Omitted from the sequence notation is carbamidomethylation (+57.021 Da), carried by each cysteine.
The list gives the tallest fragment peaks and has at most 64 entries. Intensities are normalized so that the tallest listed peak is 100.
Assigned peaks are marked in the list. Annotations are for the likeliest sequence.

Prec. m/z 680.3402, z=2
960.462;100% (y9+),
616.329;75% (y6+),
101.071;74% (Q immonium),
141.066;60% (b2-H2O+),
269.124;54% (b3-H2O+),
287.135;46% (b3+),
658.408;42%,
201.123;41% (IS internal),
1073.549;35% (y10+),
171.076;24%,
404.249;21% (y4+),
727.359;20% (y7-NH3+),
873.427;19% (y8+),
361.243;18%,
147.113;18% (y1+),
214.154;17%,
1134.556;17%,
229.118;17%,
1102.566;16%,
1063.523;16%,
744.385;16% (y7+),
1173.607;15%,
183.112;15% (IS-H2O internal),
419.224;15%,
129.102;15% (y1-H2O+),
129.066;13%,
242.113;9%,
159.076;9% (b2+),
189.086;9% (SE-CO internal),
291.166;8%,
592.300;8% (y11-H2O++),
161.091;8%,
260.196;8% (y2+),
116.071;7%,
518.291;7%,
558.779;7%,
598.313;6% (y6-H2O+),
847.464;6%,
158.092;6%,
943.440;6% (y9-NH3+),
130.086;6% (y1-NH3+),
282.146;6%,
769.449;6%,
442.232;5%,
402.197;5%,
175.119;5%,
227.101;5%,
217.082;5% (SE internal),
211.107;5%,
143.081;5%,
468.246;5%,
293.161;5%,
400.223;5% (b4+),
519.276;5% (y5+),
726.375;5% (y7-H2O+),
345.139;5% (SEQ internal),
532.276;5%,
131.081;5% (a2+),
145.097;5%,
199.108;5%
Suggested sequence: GTQISEQPDGSLK, 99%
Mods: none
Formula: C56H94N16O23
Explained intensity: 67%
Specificity: one end was not made by the enzyme
Order not shown by the fragments: G1-T2, G10-S11

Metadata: Digestion protease: trypsin. Instrument: Q Exactive HF (fragmentation by HCD).